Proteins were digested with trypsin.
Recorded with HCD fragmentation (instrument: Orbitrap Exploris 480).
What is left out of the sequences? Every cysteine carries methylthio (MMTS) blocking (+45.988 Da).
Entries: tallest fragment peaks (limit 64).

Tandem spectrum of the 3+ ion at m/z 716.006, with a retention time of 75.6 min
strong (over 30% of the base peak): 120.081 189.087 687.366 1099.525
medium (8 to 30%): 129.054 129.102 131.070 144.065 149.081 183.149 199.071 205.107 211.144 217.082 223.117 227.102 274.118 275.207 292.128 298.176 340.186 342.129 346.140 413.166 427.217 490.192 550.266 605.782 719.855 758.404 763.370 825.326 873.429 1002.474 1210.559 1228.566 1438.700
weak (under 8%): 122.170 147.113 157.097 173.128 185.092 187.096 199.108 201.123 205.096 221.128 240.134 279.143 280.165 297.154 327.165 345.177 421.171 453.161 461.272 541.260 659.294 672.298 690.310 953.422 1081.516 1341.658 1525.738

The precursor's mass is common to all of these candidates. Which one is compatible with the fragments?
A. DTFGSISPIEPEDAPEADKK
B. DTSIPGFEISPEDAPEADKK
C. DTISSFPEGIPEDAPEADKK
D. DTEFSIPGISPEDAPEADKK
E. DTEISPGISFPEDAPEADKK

A, namely DTFGSISPIEPEDAPEADKK. Per candidate, the matched b and y ions number 17 for A, 10 for B, 10 for C, 10 for D and 10 for E.

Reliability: 0.99
Peak labels: immonium F at 120.081, y1-H2O at 129.102, y1 at 147.113, internal SP-CO at 157.097, internal SI-CO at 173.128, internal PI-CO at 183.149, internal SP at 185.092, a2 at 189.087, b2-H2O at 199.071, internal EP-CO at 199.108, internal SI at 201.123, internal FG at 205.096, internal PI at 211.144, b2 at 217.082, internal EP at 227.102, internal FGS-H2O at 274.118, y2 at 275.207, internal ISP-H2O at 280.165, internal FGS at 292.128, internal ISP at 298.176, internal PIE at 340.186, internal PED at 342.129, internal GSIS at 345.177, b3-H2O at 346.140, internal PEDA at 413.166, b4 at 421.171, internal SPIE at 427.217, y4 at 461.272, b5-H2O at 490.192, y10-H2O++ at 541.260, y10++ at 550.266, y11-H2O++ at 605.782, y6 at 687.366, b7-H2O at 690.310, y13++ at 719.855, y7 at 758.404, y14++ at 763.370, y8 at 873.429, y9 at 1002.474, y10-H2O at 1081.516, y10 at 1099.525, y11-H2O at 1210.559, y11 at 1228.566, y12 at 1341.658, y13 at 1438.700, y14 at 1525.738